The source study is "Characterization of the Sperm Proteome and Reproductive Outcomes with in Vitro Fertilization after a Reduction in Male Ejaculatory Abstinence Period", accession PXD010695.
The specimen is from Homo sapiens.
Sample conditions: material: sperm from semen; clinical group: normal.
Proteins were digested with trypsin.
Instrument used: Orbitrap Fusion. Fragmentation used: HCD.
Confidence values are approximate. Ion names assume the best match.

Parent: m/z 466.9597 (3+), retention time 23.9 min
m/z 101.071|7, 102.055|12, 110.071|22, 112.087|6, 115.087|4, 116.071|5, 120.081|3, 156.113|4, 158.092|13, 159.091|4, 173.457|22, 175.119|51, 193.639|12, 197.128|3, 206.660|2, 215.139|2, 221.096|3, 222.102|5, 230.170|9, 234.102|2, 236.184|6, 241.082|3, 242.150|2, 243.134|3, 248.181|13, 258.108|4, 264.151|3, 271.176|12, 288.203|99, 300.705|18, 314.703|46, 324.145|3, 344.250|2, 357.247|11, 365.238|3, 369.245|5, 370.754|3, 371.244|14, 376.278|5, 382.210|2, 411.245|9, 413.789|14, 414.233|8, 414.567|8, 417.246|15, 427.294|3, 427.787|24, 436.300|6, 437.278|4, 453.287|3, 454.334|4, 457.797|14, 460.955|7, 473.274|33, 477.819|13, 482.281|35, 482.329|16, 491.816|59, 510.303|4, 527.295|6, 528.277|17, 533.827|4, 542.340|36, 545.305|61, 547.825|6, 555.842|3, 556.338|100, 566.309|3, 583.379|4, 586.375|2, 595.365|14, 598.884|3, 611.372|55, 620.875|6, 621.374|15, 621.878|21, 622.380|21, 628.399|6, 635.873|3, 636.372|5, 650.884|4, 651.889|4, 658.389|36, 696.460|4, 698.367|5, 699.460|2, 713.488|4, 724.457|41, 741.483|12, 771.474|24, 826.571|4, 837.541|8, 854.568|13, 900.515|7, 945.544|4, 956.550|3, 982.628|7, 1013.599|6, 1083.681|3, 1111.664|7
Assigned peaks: y1 +R = 175.119 | y2 +L = 288.203 | y3 +E = 417.246 | y4 +Q = 545.305 | y5 +I = 658.389 | y6 +L = 771.474 | y7 +E = 900.515 | y8 +L = 1013.599 | b1^2 +[+229.1629]-R = 193.639 | b3 +LE = 628.399 | b3^2 = 314.703 | b4 +L = 741.483 | b4^2 = 371.244 | b5 +I = 854.568 | b5^2 = 427.787 | b6 +Q = 982.628 | b6^2 = 491.816 | b7 +E = 1111.664 | b7^2 = 556.338 | y1-17 = 158.092 | y2-17 = 271.176 | y4-18 = 527.295 | y4-17 = 528.277 | y4-18^2 = 264.151 | b2-17 = 482.329 | b3-17 = 611.372 | b4-17 = 724.457 | b5-17 = 837.541 | b7-17^2 = 547.825 | a4 = 713.488 | a5 = 826.571 | p-18^3 = 460.955 | internal LE-28 = 215.139 | internal IQ = 242.150 | internal LE = 243.134 | internal QE = 258.108 | imm Q = 101.071 | imm E = 102.055 | imm R-17 = 112.087 | whole tag = 230.170
Likeliest peptide: [+229.1629]-RLELIQELR
Confidence: 0.99
Other contenders: none
Mods: a TMT 6/10/11-plex tag on the N-terminus
Molecular formula: C59[13C]4H112N17[15N]O17
Calculated mass: 1397.8557 Da
Cleavages seen: 8 of 8
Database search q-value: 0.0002
Protein: Cilia- and flagella-associated protein 91 (CFAP91, Q7Z4T9)
Taxon: Homo sapiens